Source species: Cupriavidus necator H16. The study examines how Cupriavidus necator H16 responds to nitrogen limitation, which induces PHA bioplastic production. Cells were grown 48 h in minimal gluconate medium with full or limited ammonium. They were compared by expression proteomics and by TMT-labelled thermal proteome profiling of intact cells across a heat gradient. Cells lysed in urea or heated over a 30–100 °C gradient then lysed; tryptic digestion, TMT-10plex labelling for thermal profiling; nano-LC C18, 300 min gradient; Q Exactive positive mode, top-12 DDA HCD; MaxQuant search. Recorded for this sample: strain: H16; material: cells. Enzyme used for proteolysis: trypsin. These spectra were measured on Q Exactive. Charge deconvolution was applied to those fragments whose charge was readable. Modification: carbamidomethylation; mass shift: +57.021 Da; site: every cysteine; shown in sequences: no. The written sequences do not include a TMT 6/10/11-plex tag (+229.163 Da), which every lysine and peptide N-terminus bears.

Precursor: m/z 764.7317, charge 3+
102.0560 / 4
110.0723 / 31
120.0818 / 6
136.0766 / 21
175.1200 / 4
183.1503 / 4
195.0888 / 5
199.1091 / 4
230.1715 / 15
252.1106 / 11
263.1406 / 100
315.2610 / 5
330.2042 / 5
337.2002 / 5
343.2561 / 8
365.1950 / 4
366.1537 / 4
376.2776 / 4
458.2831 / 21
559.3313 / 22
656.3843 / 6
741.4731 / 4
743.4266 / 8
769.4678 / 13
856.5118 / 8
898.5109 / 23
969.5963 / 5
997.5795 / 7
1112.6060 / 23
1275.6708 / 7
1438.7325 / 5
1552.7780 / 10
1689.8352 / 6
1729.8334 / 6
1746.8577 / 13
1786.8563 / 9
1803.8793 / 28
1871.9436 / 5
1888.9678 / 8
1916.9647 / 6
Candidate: IDTPIEVDYYNHGGILPF
Est. probability: 99%
Next best: n/a
Theoretical neutral mass: 2291.1677 Da | Mass error: +2.4 ppm | Cleavages seen: 16 of 17 | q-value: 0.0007 | Source protein: Aconitate hydratase (acnA, Q0K8F1) | Organism: Cupriavidus necator | Precursor neutral mass: 2291.173 Da | Residues whose order the peaks leave open: P17-F18
Fragment assignments:
263.1406 y2
110.0723 imm(H)
1803.8793 b14
1112.6060 b8
898.5109 b6
559.3313 b3
136.0766 imm(Y)
458.2831 b2
230.1715 whole tag
1746.8577 b13
769.4678 b5
252.1106 int(NH)
1552.7780 b11
1786.8563 b14-NH3
1888.9678 a15
343.2561 b1
997.5795 b7
1275.6708 b9
120.0818 imm(F)
1689.8352 b12
656.3843 b4
1729.8334 b13-NH3
1916.9647 b15
315.2610 a1
1438.7325 b10
195.0888 int(HG)
102.0560 imm(E)
365.1950 int(HGGI)
366.1537 int(NHGG)
199.1091 int(TP)
741.4731 a5